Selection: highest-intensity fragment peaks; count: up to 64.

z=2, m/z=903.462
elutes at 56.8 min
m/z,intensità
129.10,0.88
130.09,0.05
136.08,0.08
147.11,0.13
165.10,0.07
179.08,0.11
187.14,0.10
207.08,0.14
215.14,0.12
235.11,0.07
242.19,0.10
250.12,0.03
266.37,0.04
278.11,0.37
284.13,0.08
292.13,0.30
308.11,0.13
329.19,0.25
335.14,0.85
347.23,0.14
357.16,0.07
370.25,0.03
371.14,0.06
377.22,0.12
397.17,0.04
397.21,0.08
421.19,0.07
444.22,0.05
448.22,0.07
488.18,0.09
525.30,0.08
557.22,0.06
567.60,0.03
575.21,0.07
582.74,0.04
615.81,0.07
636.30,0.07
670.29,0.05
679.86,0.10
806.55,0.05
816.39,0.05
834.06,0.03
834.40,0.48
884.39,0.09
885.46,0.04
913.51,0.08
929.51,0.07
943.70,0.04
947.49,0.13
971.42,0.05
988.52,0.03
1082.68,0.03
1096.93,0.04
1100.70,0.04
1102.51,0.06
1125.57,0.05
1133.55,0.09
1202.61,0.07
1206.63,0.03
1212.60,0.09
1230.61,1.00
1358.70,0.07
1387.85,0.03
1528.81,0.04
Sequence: [Carbamyl]-YAGLKPGELPTC[Carbamidomethyl]ESLK (99%)
Monoisotopic mass: 1804.9029 Da | Bond coverage: 11 of 15 | Protein: Phosphoglycerate mutase 2 (PGAM2, P15259) | Position in protein: 142-157 | Organism: Homo sapiens | Order not fixed by the main ion series: G7-E8, P10-T11, C12-E13, S14-L15
Marked peaks: 129.10: y1-H2O+ | 130.09: y1-NH3+ | 136.08: imm(Y) | 147.11: y1+ | 179.08: a1+ | 207.08: b1+ | 242.19: y2-H2O+ | 250.12: a2+ | 278.11: b2+ | 284.13: int(PGE) | 335.14: b3+ | 347.23: y3+ | 370.25: int(AGLK) | 397.21: int(PGEL) | 448.22: b4+ | 488.18: int(PTC[Carbamidomethyl]E) | 575.21: int(PTC[Carbamidomethyl]ES) | 615.81: y11++ | 636.30: y5+ | 679.86: y12++ | 816.39: y7-H2O+ | 834.40: y7+ | 947.49: y8+ | 1133.55: y10+ | 1212.60: y11-H2O+ | 1230.61: y11+ | 1358.70: y12+ | 1528.81: y14+

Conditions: Organism(s): Homo sapiens. Conditions of this sample: clinical group: histologically normal; time: adult; material: heart; extract: basic reversed-phase peptide fractionation; method: basic reversed-phase fractionation, LTQ Orbitrap Elite; fraction: 08. Digestion: trypsin. Note that fragmentation was by HCD.